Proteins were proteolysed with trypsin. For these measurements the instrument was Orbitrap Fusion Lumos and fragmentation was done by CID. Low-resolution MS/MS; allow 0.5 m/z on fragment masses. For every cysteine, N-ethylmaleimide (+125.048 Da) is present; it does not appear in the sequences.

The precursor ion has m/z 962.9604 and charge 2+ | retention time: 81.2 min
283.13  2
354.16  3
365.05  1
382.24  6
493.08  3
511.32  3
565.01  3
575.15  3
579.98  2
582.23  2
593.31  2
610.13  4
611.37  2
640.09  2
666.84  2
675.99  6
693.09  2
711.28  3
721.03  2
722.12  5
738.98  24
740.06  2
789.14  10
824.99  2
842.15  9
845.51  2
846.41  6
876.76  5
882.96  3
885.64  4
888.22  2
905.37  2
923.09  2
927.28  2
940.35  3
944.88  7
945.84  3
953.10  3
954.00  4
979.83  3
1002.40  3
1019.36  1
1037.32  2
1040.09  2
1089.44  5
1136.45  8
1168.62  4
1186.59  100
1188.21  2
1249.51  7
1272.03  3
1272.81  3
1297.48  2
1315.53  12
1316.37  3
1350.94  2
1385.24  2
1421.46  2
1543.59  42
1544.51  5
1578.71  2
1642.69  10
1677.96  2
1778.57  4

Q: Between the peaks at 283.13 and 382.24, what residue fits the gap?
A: Between the peaks lies a gap of 99.11, matching valine (V), for which the residue mass is 99.07.

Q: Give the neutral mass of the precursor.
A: 1923.906 Da, calculated as (m/z − 1.00728) × 2.

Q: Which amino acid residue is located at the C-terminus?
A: Lysine, i.e. K.

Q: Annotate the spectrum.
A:
575.15  y4
789.14  y6
1002.40  y9
1089.44  y10
1186.59  y11
1315.53  y12
1543.59  y13
1642.69  y14
283.13  b3
382.24  b4
610.13  b5
1037.32  b10
1136.45  b11
1249.51  b12
1578.71  b14
1778.57  b16
1168.62  y11-H2O
1297.48  y12-H2O
876.76  y15-H2O^2
365.05  b4-NH3
722.12  b6-NH3
1019.36  b10-H2O
354.16  a4
711.28  a6
954.00  parent-H2O^2
1316.37  y12 M+1
1544.51  y13 M+1

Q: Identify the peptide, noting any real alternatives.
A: PGQVCEPSGGVLTCVTK
Reliability: 0.99